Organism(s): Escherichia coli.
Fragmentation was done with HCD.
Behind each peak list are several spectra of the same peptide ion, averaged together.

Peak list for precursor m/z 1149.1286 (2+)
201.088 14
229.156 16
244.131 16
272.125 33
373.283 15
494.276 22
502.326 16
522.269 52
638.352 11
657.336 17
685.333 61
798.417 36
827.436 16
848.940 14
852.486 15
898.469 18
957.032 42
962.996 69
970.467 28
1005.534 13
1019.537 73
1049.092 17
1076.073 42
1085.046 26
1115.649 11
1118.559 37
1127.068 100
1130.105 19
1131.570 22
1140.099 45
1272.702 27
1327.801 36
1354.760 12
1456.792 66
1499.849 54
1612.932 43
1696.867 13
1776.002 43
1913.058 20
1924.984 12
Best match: AEAIHYIGDLVQRTEVELLK (99%)
PTMs: none | Formula: C103H169N27O32 | Theoretical neutral mass: 2296.2427 Da | Intensity explained: 66% | Protein: DNA-directed RNA polymerase subunit alpha (rpoA, P0A7Z4) | Location: 272-291 | Taxon: Escherichia coli | Order not shown by the fragments: A1-E2, G8-D9, L10-V11, Q12-E15
Matched peaks:
  201.088 b2
  244.131 a3
  272.125 b3
  373.283 y3
  494.276 a5
  502.326 y4
  522.269 b5
  657.336 a6
  685.333 b6
  798.417 b7
  848.940 b15++
  898.469 b16++
  957.032 y16++
  962.996 b17++
  970.467 b9
  1019.537 b18++
  1049.092 y18++
  1076.073 b19++
  1115.649 y9
  1327.801 y11
  1499.849 y13
  1612.932 y14
  1696.867 b15
  1776.002 y15
  1913.058 y16
  1924.984 b17